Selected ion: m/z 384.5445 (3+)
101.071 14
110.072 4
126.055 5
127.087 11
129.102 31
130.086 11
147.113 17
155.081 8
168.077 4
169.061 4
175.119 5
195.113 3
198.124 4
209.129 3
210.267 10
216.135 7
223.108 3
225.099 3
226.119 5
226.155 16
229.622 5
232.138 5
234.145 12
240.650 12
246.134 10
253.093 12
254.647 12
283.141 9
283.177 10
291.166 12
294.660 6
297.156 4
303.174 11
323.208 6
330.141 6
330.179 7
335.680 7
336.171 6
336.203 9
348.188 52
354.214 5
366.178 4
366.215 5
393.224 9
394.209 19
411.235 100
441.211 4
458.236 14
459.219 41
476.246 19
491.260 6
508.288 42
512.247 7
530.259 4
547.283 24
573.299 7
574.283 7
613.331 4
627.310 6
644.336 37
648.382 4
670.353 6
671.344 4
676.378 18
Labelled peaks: 101.071 imm. Q; 127.087 internal-GP-CO; 129.102 y1-H2O; 130.086 y1-NH3; 147.113 y1; 155.081 internal-GP; 195.113 internal-PP; 198.124 internal-PQ-CO; 209.129 b2-NH3; 216.135 y2-H2O; 226.119 internal-PQ; 226.155 b2; 229.622 y5-H2O^2; 234.145 y2; 246.134 b5-NH3^2; 254.647 b5^2; 283.141 internal-PQG; 291.166 y3; 294.660 b6-NH3^2; 297.156 internal-PAQ; 303.174 b6^2; 330.141 internal-QGGS; 330.179 y4-H2O; 336.203 b3-H2O; 348.188 y4; 354.214 b3; 393.224 b4-H2O; 394.209 b4-NH3; 411.235 b4; 458.236 y5-H2O; 459.219 y5-NH3; 476.246 y5; 491.260 b5-NH3; 508.288 b5; 530.259 y6-NH3; 547.283 y6; 627.310 y7-NH3; 644.336 y7; 648.382 a7; 676.378 b7
Matches:
  KPQGPPAQGGSK	99%
Modified residues: none; Theoretical neutral mass: 1150.6095 Da; Cleavages seen: 10 of 11; Neutral mass: 1150.612 Da; Order not shown by the fragments: K1-P2

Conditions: Organism: Homo sapiens. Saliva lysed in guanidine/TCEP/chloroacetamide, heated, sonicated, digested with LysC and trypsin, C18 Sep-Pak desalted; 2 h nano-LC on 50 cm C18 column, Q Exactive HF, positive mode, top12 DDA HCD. Ion dissociation was performed by HCD.